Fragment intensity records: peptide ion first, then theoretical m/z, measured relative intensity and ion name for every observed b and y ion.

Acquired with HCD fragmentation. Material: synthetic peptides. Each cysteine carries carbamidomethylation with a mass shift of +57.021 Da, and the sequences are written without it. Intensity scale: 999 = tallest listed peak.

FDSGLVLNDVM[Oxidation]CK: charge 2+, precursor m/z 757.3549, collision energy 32
147.113(40) <y1> | 263.103(340) <b2> | 307.143(250) <y2> | 350.135(100) <b3> | 407.156(120) <b4> | 454.179(390) <y3> | 520.240(210) <b5> | 553.247(230) <y4>
619.309(90) <b6> | 668.274(200) <y5> | 782.317(509) <y6> | 895.401(999) <y7> | 994.470(699) <y8> | 1107.554(90) <y9> | 1164.575(110) <y10> | 1251.607(120) <y11>
1366.634(40) <y12>

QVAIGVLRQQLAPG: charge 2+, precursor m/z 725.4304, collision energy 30
173.092(999) <y2> | 228.134(190) <b2> | 244.129(150) <y3> | 299.171(240) <b3> | 412.255(40) <b4> | 469.277(30) <b5> | 483.298(30) <b9++> | 547.327(90) <b10++>
568.345(10) <b6> | 603.870(40) <b11++> | 639.388(30) <b12++> | 769.432(40) <y7> | 837.531(20) <b8> | 882.516(80) <y8> | 965.589(30) <b9> | 981.584(50) <y9>
1038.605(270) <y10> | 1093.648(40) <b10> | 1151.690(100) <y11> | 1206.732(110) <b11> | 1222.727(210) <y12> | 1277.769(470) <b12>

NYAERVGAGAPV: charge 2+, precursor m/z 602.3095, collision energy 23
215.139(989) <y2> | 278.114(100) <b2> | 286.176(30) <y3> | 343.198(20) <y4> | 349.151(40) <b3> | 414.235(20) <y5> | 459.725(20) <b9++> | 471.256(20) <y6>
495.244(70) <b10++> | 543.770(40) <b11++> | 545.288(10) <y11++> | 570.325(20) <y7> | 634.294(30) <b5> | 726.426(40) <y8> | 733.363(50) <b6> | 790.384(30) <b7>
855.468(80) <y9> | 861.421(60) <b8> | 918.443(40) <b9> | 926.505(250) <y10> | 989.480(999) <b10>

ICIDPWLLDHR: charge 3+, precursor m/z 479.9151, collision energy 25
156.593(30) <y2++> | 175.119(60) <y1> | 270.648(130) <y4++> | 274.122(420) <b2> | 312.178(549) <y2> | 327.190(90) <y5++> | 387.206(30) <b3> | 420.230(30) <y6++>
427.205(250) <y3> | 468.756(999) <y7++> | 502.233(140) <b4> | 526.270(330) <y8++> | 540.289(659) <y4> | 582.812(609) <y9++> | 599.286(120) <b5> | 653.373(430) <y5>
662.827(959) <y10++> | 785.365(310) <b6> | 839.452(70) <y6> | 898.449(80) <b7> | 936.505(260) <y7> | 1051.532(120) <y8>